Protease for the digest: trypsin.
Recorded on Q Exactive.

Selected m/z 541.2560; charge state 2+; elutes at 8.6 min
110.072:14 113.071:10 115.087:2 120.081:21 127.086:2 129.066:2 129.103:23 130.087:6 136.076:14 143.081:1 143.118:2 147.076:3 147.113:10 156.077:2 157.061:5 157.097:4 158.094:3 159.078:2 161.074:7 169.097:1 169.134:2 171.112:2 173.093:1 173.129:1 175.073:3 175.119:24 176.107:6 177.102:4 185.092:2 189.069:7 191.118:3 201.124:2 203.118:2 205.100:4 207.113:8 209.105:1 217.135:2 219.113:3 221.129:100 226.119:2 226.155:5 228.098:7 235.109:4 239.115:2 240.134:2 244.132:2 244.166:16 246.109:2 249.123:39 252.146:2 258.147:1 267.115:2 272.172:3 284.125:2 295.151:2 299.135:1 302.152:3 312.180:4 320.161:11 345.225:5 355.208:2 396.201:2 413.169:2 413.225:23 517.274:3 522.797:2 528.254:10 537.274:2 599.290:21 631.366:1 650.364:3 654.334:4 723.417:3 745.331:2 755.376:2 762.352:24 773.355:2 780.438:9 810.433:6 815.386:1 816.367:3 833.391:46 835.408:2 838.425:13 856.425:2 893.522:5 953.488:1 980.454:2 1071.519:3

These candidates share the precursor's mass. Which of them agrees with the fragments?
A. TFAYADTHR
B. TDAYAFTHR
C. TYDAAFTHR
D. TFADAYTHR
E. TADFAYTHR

A, TFAYADTHR. Count of matched b and y ions: 10 for A, 4 for B, 4 for C, 8 for D and 5 for E.

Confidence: almost certain, 99%
Fragment annotation:
immonium H: 110.072
immonium F: 120.081
immonium Y: 136.076
y1-NH3: 158.094
y1: 175.119
FA-CO internal: 191.118
AY-CO internal: 207.113
FA internal: 219.113
a2: 221.129
AY internal: 235.109
TH internal: 239.115
b2: 249.123
y2-NH3: 295.151
b3-H2O: 302.152
y2: 312.180
b3: 320.161
y3-NH3: 396.201
y3: 413.225
y4: 528.254
y5: 599.290
y6-NH3: 745.331
y6: 762.352
y7-H2O: 815.386
y7-NH3: 816.367
y7: 833.391
y8: 980.454